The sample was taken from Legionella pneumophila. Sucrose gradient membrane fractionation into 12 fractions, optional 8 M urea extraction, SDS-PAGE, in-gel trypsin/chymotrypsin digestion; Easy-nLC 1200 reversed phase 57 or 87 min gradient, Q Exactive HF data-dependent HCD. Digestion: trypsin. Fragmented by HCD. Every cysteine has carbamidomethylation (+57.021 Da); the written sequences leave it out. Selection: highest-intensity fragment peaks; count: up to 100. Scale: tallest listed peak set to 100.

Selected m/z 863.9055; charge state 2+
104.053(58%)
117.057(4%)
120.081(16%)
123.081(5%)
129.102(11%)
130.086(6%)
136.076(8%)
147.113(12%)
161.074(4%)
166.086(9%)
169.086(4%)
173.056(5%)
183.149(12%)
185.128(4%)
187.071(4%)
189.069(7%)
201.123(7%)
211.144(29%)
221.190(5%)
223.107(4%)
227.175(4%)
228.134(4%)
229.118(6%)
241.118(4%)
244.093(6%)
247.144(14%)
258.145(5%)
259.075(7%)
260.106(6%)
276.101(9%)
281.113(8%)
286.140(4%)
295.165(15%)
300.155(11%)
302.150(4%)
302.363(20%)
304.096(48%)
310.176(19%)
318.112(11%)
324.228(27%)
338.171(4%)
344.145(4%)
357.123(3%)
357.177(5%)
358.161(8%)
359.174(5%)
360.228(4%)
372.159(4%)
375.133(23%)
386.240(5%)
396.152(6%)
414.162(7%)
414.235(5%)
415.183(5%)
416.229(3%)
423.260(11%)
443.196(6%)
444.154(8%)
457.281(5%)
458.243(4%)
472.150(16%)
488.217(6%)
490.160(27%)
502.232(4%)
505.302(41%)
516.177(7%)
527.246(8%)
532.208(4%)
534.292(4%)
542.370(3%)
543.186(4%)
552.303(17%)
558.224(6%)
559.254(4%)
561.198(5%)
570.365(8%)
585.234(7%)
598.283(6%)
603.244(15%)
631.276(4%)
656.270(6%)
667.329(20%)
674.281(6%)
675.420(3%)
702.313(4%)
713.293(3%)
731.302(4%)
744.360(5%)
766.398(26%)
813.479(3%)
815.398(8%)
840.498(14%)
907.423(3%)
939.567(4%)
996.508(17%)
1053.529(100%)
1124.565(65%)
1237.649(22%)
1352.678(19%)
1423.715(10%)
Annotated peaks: 104.053 = imm. M | 129.102 = y1-H2O | 130.086 = y1-NH3 | 136.076 = imm. Y | 147.113 = y1 | 161.074 = int GM-CO | 173.056 = b2 | 185.128 = int LA | 187.071 = int AD | 189.069 = int GM | 201.123 = int DL-CO | 229.118 = int DL | 260.106 = int GMA | 276.101 = a3 | 300.155 = int ADL | 304.096 = b3 | 310.176 = y2 | 318.112 = int MAD | 344.145 = int VDE | 357.123 = b4-H2O | 357.177 = int DLAG | 358.161 = int DEL | 359.174 = int AGMV | 375.133 = b4 | 423.260 = y3 | 472.150 = b5-H2O | 490.160 = b5 | 534.292 = y4-H2O | 552.303 = y4 | 585.234 = b6-H2O | 603.244 = b6 | 656.270 = b7-H2O | 667.329 = y5 | 674.281 = b7 | 713.293 = b8-H2O | 731.302 = b8 | 766.398 = y6 | 996.508 = y8 | 1053.529 = y9 | 1124.565 = y10 | 1237.649 = y11 | 1352.678 = y12 | 1423.715 = y13
Candidates, best first:
- DGMADLAGMVVDELYK, probability 99%
Chemical formula: C74H119N17O26S2; Matched intensity: 61%; Measured neutral mass: 1725.796 Da; Stretches of unproven order: D1-G2, M9-V10